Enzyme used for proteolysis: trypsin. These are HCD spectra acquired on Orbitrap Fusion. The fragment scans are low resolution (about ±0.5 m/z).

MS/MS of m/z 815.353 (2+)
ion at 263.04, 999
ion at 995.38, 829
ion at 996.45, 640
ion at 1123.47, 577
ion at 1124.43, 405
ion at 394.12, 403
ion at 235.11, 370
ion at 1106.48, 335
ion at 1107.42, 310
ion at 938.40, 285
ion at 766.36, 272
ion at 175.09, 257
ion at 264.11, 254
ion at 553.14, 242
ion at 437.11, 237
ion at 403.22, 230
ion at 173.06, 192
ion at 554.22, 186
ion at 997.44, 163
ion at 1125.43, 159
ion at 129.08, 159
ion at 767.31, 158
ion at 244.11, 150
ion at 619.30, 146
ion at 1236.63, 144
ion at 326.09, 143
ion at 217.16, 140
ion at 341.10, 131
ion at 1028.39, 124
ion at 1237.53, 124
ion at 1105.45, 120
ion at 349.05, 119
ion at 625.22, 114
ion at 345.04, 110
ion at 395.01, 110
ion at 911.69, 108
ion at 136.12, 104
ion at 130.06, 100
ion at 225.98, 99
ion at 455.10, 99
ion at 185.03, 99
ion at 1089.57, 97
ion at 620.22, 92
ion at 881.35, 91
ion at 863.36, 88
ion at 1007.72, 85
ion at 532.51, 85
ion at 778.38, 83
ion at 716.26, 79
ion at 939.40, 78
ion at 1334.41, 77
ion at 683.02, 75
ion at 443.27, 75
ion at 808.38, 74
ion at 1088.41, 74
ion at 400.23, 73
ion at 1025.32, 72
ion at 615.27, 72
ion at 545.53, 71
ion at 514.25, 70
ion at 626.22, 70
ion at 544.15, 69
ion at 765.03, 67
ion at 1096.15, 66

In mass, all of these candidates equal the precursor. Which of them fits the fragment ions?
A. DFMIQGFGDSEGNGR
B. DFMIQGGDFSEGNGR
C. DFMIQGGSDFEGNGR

Candidate B.

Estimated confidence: 0.99
Ions assigned:
* 175.09 = y1
* 235.11 = a2
* 263.04 = b2
* 394.12 = b3
* 395.01 = b3 isotope
* 403.22 = y4
* 514.25 = y5-H2O
* 619.30 = y6
* 766.36 = y7
* 767.31 = y7 isotope
* 863.36 = y8-H2O
* 881.35 = y8
* 938.40 = y9
* 939.40 = y9 isotope
* 995.38 = y10
* 996.45 = y10 isotope
* 1105.45 = y11-H2O
* 1106.48 = y11-NH3
* 1123.47 = y11
* 1124.43 = y11 isotope
* 1236.63 = y12
* 1237.53 = y12 isotope